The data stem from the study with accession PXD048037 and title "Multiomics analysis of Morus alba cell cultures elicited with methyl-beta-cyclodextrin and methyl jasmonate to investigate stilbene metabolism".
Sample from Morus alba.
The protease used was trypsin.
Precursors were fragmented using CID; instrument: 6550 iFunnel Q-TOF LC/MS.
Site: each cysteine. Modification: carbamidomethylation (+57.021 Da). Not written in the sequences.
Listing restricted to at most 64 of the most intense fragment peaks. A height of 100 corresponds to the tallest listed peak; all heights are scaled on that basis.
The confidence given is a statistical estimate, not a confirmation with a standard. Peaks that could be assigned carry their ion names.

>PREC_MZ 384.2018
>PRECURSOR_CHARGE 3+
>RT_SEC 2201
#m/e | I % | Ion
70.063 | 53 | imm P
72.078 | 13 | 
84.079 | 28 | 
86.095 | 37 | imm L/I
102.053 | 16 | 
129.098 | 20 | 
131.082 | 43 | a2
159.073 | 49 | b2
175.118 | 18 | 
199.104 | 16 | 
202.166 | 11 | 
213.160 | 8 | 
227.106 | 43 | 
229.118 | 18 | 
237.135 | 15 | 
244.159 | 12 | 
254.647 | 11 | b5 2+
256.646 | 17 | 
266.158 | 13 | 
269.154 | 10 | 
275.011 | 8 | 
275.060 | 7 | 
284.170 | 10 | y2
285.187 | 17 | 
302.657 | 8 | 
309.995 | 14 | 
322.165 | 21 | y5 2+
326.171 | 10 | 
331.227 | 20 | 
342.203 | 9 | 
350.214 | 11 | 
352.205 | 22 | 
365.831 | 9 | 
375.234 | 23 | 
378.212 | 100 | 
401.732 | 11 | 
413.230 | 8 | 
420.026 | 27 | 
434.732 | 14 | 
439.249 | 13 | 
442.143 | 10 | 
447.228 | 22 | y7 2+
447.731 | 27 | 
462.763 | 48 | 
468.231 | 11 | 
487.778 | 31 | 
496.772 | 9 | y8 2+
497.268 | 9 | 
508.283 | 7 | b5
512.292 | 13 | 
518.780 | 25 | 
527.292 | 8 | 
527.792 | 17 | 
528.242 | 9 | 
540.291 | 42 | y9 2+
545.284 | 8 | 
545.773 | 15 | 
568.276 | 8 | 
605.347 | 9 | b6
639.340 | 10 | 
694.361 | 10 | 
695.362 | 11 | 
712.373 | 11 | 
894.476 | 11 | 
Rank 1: ASVHLPFDHK - 40%